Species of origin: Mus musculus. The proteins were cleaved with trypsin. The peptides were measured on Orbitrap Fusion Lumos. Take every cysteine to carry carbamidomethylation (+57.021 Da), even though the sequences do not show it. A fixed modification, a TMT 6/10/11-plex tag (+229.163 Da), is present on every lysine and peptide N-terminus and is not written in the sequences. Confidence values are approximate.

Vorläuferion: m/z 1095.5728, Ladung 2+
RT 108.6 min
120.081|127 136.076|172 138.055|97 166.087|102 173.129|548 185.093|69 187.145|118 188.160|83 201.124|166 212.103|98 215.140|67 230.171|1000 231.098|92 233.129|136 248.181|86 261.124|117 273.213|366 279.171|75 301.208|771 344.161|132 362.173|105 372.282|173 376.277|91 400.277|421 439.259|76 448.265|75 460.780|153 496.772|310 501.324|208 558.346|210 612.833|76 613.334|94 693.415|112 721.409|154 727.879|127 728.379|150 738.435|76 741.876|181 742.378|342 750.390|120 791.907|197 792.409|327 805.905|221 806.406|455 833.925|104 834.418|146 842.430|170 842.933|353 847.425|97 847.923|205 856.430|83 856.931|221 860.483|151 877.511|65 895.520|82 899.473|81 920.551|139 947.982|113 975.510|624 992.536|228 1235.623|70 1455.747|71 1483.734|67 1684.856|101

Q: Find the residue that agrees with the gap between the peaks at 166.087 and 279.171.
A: The spacing of 113.084 matches leucine or isoleucine (L/I), whose residue mass is 113.084.

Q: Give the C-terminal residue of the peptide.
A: Phenylalanine, i.e. F.

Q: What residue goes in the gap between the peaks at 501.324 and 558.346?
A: Spacing 57.022 -> glycine (G), residue mass 57.021.

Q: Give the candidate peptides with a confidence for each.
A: AVTGYRDPYTEQTISLF
How sure: secure
Alternative assignments: none

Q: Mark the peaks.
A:
120.081,immonium F
136.076,immonium Y
166.087,y1
230.171,whole tag
273.213,a1
279.171,y2
301.208,b1
344.161,int. PYT-H2O
362.173,int. PYT
372.282,a2
400.277,b2
501.324,b3
558.346,b4
693.415,a5
721.409,b5
741.876,b11^2+
805.905,b12^2+
847.425,b13-H2O^2+
847.923,b13-NH3^2+
856.430,b13^2+
860.483,b6-NH3
877.511,b6
947.982,b15-NH3^2+
975.510,b7-NH3
992.536,b7
1235.623,b9-NH3

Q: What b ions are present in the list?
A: b1, b2, b3, b4, b5, b6, b7, b11, b12 and b13.